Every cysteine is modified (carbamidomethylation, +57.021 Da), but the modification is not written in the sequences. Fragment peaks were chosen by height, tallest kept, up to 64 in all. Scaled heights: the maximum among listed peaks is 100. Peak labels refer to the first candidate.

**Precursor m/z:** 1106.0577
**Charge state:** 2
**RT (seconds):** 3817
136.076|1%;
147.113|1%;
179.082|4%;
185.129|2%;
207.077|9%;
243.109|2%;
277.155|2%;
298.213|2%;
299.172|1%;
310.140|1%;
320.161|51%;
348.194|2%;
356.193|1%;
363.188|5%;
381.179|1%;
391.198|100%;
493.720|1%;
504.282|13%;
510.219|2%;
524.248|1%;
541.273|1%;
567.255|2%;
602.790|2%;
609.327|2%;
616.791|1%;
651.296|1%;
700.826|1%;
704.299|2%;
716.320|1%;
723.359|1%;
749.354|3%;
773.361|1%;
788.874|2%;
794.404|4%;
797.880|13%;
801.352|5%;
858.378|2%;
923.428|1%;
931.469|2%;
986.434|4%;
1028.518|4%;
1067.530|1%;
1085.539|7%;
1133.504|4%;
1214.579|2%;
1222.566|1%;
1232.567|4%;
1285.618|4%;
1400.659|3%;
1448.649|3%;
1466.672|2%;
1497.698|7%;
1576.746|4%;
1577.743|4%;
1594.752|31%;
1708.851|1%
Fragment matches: y1 147.113, y3 363.188, y5 609.327, y7 794.404, y8 931.469, y9 1028.518, y10 1085.539, y11 1214.579, y12 1285.618, y13 1400.659, y13++ 700.826, y14 1497.698, y14++ 749.354, y15 1594.752, y15++ 797.880, b1 207.077, b2 320.161, b3 391.198, b4 504.282, y10-H2O 1067.530, y15-H2O 1576.746, y15-H2O++ 788.874, a1 179.082, int LA 185.129, int LAL 298.213, int PPD 310.140, int PPDA 381.179, int PPDAE 510.219, Imm-Y 136.076, y15-H2O iso1 1577.743
Top hit: (+43.01)-YLALLPPDAEGPHGQFVSEK - very high, 99%
Chemical formula: C101H151N25O31
Calculated mass: 2210.1008 Da
Mass error: +0.0 ppm
Explained intensity: 85%
Bond coverage: 16 of 19
From protein: Carbonyl reductase [NADPH] 1 (CBR1, P16152)
Position in protein: 253-272
Taxon: Homo sapiens
Residues the ladder does not order: G14-Q15, F16-V17, S18-E19

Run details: Species sampled: Homo sapiens. Experimental condition: clinical group: histologically normal; time: adult; material: monocytes; extract: basic reversed-phase peptide fractionation; method: basic reversed-phase fractionation, LTQ Orbitrap Elite; fraction: 24. Fragmented by HCD.